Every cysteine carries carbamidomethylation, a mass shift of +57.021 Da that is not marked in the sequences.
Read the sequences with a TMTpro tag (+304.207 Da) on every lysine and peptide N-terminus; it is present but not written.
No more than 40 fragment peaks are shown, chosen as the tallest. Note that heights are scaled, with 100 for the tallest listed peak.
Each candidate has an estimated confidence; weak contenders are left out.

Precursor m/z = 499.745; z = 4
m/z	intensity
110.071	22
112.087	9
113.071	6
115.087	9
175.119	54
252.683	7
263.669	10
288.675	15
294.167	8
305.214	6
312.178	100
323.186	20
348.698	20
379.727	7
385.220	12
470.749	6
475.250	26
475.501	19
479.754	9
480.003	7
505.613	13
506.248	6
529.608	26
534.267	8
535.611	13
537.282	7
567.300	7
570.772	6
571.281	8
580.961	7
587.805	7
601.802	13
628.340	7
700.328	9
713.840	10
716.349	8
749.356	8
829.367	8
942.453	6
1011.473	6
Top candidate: RDS[+79.9663]LEEGELRDHR
Chance of being right: 99%
Alternative assignments: n/a
PTMs: phosphorylation on S3; Monoisotopic mass: 1994.9496 Da; From protein: Cyclin-dependent kinase 11B (CDK11B, P21127); Residues: 45-57; Order not fixed by the main ion series: R1-D2, S3-L4, E6-E8, L9-D11
Annotated peaks:
immonium H	110.071
immonium R-NH3	112.087
y1	175.119
b2^2	288.675
y2-H2O	294.167
whole tag	305.214
y2	312.178
b3-H3PO4^2	323.186
y5^2	348.698
b4-H3PO4^2	379.727
int(LRD)	385.220
prec-H3PO4^4	475.250
prec-H3PO4^4 isotope	475.501
y8^2	506.248
b7-H3PO4^2	537.282
y9^2	570.772
b8-H3PO4^2	601.802

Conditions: Taxonomy: Homo sapiens. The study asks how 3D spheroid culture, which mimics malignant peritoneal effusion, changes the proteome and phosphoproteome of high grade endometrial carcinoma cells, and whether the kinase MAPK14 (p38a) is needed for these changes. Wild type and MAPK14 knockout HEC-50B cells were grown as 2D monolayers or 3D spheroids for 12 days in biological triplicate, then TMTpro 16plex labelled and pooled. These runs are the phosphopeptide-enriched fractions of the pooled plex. Conditions of this sample: strain: HEC-50B; material: cells; time: 12 days culture; extract: phosphopeptides (Fe-NTA enrichment); mixed conditions: wild type and MAPK14 knockout, 2D monolayer and 3D spheroid; fraction: 2. Digestion was done with trypsin. Spectra were recorded on Orbitrap Exploris 480 using HCD fragmentation.